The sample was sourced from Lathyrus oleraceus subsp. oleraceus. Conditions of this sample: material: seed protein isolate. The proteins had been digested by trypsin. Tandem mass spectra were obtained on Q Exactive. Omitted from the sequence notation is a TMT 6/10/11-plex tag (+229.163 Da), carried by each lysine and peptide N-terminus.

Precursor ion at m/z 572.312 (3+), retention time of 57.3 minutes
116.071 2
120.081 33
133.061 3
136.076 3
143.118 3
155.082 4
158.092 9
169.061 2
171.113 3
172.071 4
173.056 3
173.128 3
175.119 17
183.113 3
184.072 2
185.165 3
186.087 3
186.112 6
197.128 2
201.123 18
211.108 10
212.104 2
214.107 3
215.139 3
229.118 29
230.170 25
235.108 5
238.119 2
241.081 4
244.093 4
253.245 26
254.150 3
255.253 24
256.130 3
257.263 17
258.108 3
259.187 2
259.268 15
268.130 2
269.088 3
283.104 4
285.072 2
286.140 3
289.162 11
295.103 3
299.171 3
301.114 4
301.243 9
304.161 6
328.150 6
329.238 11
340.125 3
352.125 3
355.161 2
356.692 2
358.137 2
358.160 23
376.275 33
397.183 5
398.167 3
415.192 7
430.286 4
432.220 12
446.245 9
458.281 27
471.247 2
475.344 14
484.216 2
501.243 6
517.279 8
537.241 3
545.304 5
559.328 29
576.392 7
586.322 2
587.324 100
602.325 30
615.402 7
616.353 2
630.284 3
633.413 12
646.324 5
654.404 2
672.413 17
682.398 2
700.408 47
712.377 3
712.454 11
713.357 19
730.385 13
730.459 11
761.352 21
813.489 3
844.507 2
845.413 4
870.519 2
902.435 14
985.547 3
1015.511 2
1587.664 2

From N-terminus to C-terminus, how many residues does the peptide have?
It has 13 residues.

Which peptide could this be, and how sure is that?
VEELLGDQGIQER
ID confidence: confident, 99%

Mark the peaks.
587.324  b3
700.408  b4
602.325  y5
559.328  a3
458.281  b2
230.170  intact tag
713.357  y6-NH3
672.413  a4
175.119  y1
902.435  y8
730.385  y6
432.220  y3
329.238  b1
301.243  a1
158.092  y1-NH3
415.192  y3-NH3
304.161  y2
545.304  y4
301.114  int(GDQ)
845.413  y7
430.286  a2
244.093  int(DQ)
299.171  int(QGI)
985.547  b7
143.118  int(LG-CO)
813.489  b5
171.113  int(LG)
286.140  int(LGD)
258.108  int(QE)
186.087  int(QG)
173.056  int(GD)
712.377  y6-H2O
1015.511  y9
870.519  b6
358.137  int(GDQG)
682.398  b4-H2O
356.692  y6-H2O^2+